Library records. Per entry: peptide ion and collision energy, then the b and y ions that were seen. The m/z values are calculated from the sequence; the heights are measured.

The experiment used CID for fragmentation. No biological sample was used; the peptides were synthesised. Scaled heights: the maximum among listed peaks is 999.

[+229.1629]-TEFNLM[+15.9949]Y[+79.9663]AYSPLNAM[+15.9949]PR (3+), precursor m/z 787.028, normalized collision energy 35
<pre>
(272.172, 127) "y_2"
(302.647, 28) "y_5^2"
(331.218, 28) "b_1"
(359.189, 42) "y_6^2"
(407.716, 352) "y_7^2"
(419.207, 141) "y_3"
(451.232, 155) "y_8^2"
(460.260, 28) "b_2"
(490.244, 169) "y_4"
(532.763, 56) "y_9^2"
(568.282, 42) "y_10^2"
(604.287, 521) "y_5"
(607.329, 113) "b_3"
(689.797, 127) "y_11^2"
(717.371, 197) "y_6"
(721.372, 253) "b_4"
(763.314, 239) "y_12^2"
(814.424, 999) "y_7"
(819.856, 56) "y_13^2"
(834.456, 197) "b_5"
(876.878, 28) "y_14^2"
(901.456, 788) "y_8"
(950.412, 42) "y_15^2"
(981.491, 155) "b_6"
(1014.933, 28) "y_16^2"
(1064.519, 310) "y_9"
(1135.556, 84) "y_10"
(1224.521, 56) "b_7"
(1295.558, 225) "b_8"
(1378.586, 14) "y_11"
(1458.621, 127) "b_9"
(1545.653, 99) "b_10"
</pre>

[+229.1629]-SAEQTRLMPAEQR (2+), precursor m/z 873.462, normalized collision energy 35
<pre>
(303.178, 500) "y_2"
(317.202, 59) "b_1"
(388.239, 88) "b_2"
(517.282, 235) "b_3"
(573.811, 59) "b_8^2"
(600.310, 294) "y_5"
(615.325, 294) "y_10^2"
(622.337, 29) "b_9^2"
(645.341, 118) "b_4"
(657.856, 88) "b_10^2"
(679.846, 29) "y_11^2"
(715.364, 88) "y_12^2"
(722.377, 264) "b_11^2"
(731.350, 264) "y_6"
(746.388, 59) "b_5"
(786.406, 411) "b_12^2"
(844.435, 411) "y_7"
(902.489, 176) "b_6"
(1015.573, 88) "b_7"
(1101.583, 29) "y_9"
(1146.614, 323) "b_8"
(1229.642, 88) "y_10"
(1314.704, 88) "b_10"
(1443.746, 999) "b_11"
(1571.805, 264) "b_12"
</pre>

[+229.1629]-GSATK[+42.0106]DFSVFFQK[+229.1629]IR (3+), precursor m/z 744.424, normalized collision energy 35
<pre>
(287.192, 10) "b_1"
(288.203, 20) "y_2"
(374.224, 30) "b_2"
(387.263, 20) "y_4^2"
(416.224, 20) "b_6^2"
(445.261, 50) "b_3"
(460.798, 30) "y_5^2"
(489.758, 50) "b_7^2"
(533.274, 30) "b_8^2"
(534.332, 80) "y_6^2"
(546.308, 70) "b_4"
(583.866, 30) "y_7^2"
(627.382, 50) "y_8^2"
(645.461, 40) "y_3"
(700.916, 999) "y_9^2"
(716.414, 100) "b_5"
(729.877, 60) "b_11^2"
(758.430, 30) "y_10^2"
(773.519, 50) "y_4"
(831.441, 539) "b_6"
(843.482, 30) "y_11^2"
(894.006, 20) "y_12^2"
(920.588, 80) "y_5"
(929.525, 60) "y_13^2"
(973.041, 160) "y_14^2"
(978.509, 40) "b_7"
(1029.077, 250) "b_14^2"
(1065.541, 50) "b_8"
(1067.656, 130) "y_6"
(1164.610, 30) "b_9"
(1166.725, 40) "y_7"
(1253.757, 30) "y_8"
(1311.678, 20) "b_10"
(1400.825, 20) "y_9"
</pre>

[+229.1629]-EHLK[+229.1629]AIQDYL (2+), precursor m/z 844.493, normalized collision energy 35
<pre>
(359.213, 40) "b_1"
(496.272, 30) "b_2"
(519.329, 120) "b_5^2"
(575.871, 140) "b_6^2"
(609.356, 30) "b_3"
(639.900, 150) "b_7^2"
(665.390, 10) "y_9^2"
(697.414, 999) "b_8^2"
(722.372, 10) "y_6"
(778.945, 140) "b_9^2"
(966.614, 30) "b_4"
(1037.651, 20) "b_5"
(1079.630, 40) "y_7"
(1150.735, 30) "b_6"
(1192.714, 20) "y_8"
(1329.773, 30) "y_9"
</pre>

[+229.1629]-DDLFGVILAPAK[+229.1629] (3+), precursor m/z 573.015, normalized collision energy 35
<pre>
(272.686, 80) "y_3^2"
(345.197, 30) "b_1"
(376.276, 140) "y_1"
(421.289, 20) "y_6^2"
(447.313, 30) "y_2"
(460.224, 999) "b_2"
(470.823, 10) "y_7^2"
(499.334, 10) "y_8^2"
(544.366, 689) "y_3"
(615.403, 80) "y_4"
(720.377, 20) "b_4"
(728.487, 30) "y_5"
(876.466, 50) "b_6"
(989.551, 40) "b_7"
(1173.672, 40) "b_9"
</pre>

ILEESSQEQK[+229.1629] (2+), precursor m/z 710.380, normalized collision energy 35
<pre>
(227.175, 79) "b_2"
(356.218, 53) "b_3"
(376.276, 999) "y_1"
(424.737, 53) "y_5^2"
(468.253, 105) "y_6^2"
(485.261, 158) "b_4"
(504.334, 736) "y_2"
(532.775, 263) "y_7^2"
(572.293, 394) "b_5"
(597.296, 579) "y_8^2"
(633.377, 683) "y_3"
(653.838, 263) "y_9^2"
(659.325, 184) "b_6"
(761.435, 289) "y_4"
(787.383, 184) "b_7"
(848.468, 447) "y_5"
(916.426, 210) "b_8"
(935.500, 368) "y_6"
(1044.484, 579) "b_9"
(1064.542, 237) "y_7"
(1193.585, 53) "y_8"
</pre>

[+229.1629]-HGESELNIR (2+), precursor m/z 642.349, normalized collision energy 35
<pre>
(258.169, 40) "y_4^2"
(288.203, 110) "y_2"
(320.666, 20) "b_4^2"
(322.690, 10) "y_5^2"
(366.206, 30) "y_6^2"
(367.229, 390) "b_1"
(385.188, 160) "b_5^2"
(402.246, 50) "y_3"
(424.251, 120) "b_2"
(441.730, 140) "b_6^2"
(498.751, 569) "b_7^2"
(515.330, 779) "y_4"
(553.293, 589) "b_3"
(555.293, 180) "b_8^2"
(731.405, 519) "y_6"
(769.368, 739) "b_5"
(860.447, 130) "y_7"
(882.452, 150) "b_6"
(917.469, 999) "y_8"
(996.495, 340) "b_7"
(1109.579, 330) "b_8"
</pre>

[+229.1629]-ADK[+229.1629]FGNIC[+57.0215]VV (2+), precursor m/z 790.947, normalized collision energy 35
<pre>
(301.207, 20) "b_1"
(377.185, 480) "y_3"
(416.234, 150) "b_2"
(489.295, 30) "b_5^2"
(490.269, 979) "y_4"
(546.316, 250) "b_6^2"
(602.858, 270) "b_7^2"
(604.312, 20) "y_5"
(661.334, 20) "y_6"
(682.873, 999) "b_8^2"
(732.408, 779) "b_9^2"
(773.492, 90) "b_3"
(920.561, 20) "b_4"
(977.582, 10) "b_5"
(1091.625, 40) "b_6"
(1165.660, 130) "y_8"
(1204.709, 60) "b_7"
(1280.687, 20) "y_9"
</pre>

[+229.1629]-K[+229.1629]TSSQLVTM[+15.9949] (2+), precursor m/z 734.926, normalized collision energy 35
<pre>
(267.101, 60) "y_2"
(366.169, 10) "y_3"
(495.803, 110) "b_5^2"
(552.345, 490) "b_6^2"
(587.428, 70) "b_1"
(601.879, 999) "b_7^2"
(652.403, 539) "b_8^2"
(688.476, 20) "b_2"
(694.344, 110) "y_6"
(775.508, 10) "b_3"
(862.540, 20) "b_4"
(990.598, 50) "b_5"
(1103.682, 100) "b_6"
(1202.751, 220) "b_7"
(1303.799, 20) "b_8"
</pre>

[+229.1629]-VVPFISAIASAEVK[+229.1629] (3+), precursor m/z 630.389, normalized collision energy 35
<pre>
(329.239, 25) "b_1"
(376.276, 999) "y_1"
(417.250, 38) "y_6^2"
(428.307, 177) "b_2"
(473.792, 152) "y_7^2"
(475.344, 455) "y_2"
(509.311, 63) "y_8^2"
(525.360, 38) "b_3"
(552.827, 38) "y_9^2"
(604.387, 771) "y_3"
(609.369, 190) "y_10^2"
(672.428, 38) "b_4"
(675.424, 164) "y_4"
(682.903, 25) "y_11^2"
(731.429, 25) "y_12^2"
(762.456, 152) "y_5"
(780.964, 25) "y_13^2"
(785.512, 51) "b_5"
(833.493, 89) "y_6"
(872.544, 13) "b_6"
(943.581, 89) "b_7"
(1017.614, 25) "y_8"
(1056.666, 38) "b_8"
(1127.703, 25) "b_9"
</pre>

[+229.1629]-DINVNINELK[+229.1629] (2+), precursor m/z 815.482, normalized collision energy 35
<pre>
(345.197, 723) "b_1"
(376.276, 999) "y_1"
(458.281, 930) "b_2"
(489.360, 723) "y_2"
(572.324, 758) "b_3"
(586.845, 413) "y_8^2"
(618.402, 482) "y_3"
(643.388, 861) "y_9^2"
(671.393, 689) "b_4"
(732.445, 758) "y_4"
(785.435, 896) "b_5"
(845.529, 276) "y_5"
(898.520, 586) "b_6"
(959.572, 861) "y_6"
(1012.562, 413) "b_7"
(1058.641, 344) "y_7"
(1141.605, 586) "b_8"
(1172.684, 758) "y_8"
(1254.689, 758) "b_9"
(1285.768, 482) "y_9"
</pre>

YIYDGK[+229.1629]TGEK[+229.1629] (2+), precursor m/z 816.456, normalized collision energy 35
<pre>
(376.276, 140) "y_1"
(505.318, 10) "y_2"
(510.826, 20) "y_5^2"
(535.790, 20) "b_7^2"
(539.337, 999) "y_6^2"
(562.340, 60) "y_3"
(596.851, 60) "y_7^2"
(612.266, 20) "b_5"
(628.822, 20) "b_9^2"
(663.387, 70) "y_4"
(678.382, 220) "y_8^2"
(734.924, 20) "y_9^2"
(969.524, 50) "b_6"
(1070.572, 10) "b_7"
(1077.667, 20) "y_6"
(1127.593, 10) "b_8"
(1192.694, 20) "y_7"
(1256.636, 50) "b_9"
(1355.757, 30) "y_8"
</pre>

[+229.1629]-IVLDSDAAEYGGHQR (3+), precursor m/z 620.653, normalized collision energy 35
<pre>
(175.119, 50) "y_1"
(220.622, 50) "y_3^2"
(249.133, 40) "y_4^2"
(277.643, 90) "y_5^2"
(303.178, 90) "y_2"
(343.254, 70) "b_1"
(359.175, 430) "y_6^2"
(423.696, 90) "y_7^2"
(440.236, 80) "y_3"
(442.323, 260) "b_2"
(459.215, 190) "y_8^2"
(494.733, 200) "y_9^2"
(497.258, 160) "y_4"
(552.247, 50) "y_10^2"
(554.279, 999) "y_5"
(555.407, 599) "b_3"
(595.763, 260) "y_11^2"
(653.276, 10) "y_12^2"
(670.434, 350) "b_4"
(717.343, 909) "y_6"
(757.466, 50) "b_5"
(759.353, 60) "y_14^2"
(779.391, 310) "b_13^2"
(843.420, 210) "b_14^2"
(846.385, 460) "y_7"
(872.493, 679) "b_6"
(917.422, 230) "y_8"
(943.530, 340) "b_7"
(988.460, 30) "y_9"
(1014.567, 230) "b_8"
(1143.609, 230) "b_9"
(1306.673, 20) "b_10"
</pre>

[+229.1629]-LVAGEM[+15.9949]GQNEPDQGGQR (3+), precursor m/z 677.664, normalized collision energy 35
<pre>
(343.254, 77) "b_1"
(360.199, 58) "y_3"
(379.183, 192) "y_7^2"
(417.220, 211) "y_4"
(442.323, 115) "b_2"
(443.704, 58) "y_8^2"
(500.726, 77) "y_9^2"
(513.360, 96) "b_3"
(545.279, 115) "y_5"
(564.755, 115) "y_10^2"
(570.381, 38) "b_4"
(593.266, 115) "y_11^2"
(660.306, 250) "y_6"
(666.784, 269) "y_12^2"
(699.424, 115) "b_5"
(731.305, 19) "y_13^2"
(757.359, 999) "y_7"
(759.815, 38) "y_14^2"
(795.334, 19) "y_15^2"
(844.868, 38) "y_16^2"
(846.459, 173) "b_6"
(886.401, 134) "y_8"
(903.481, 38) "b_7"
(1000.444, 115) "y_9"
(1031.539, 115) "b_8"
(1145.582, 38) "b_9"
(1274.625, 173) "b_10"
</pre>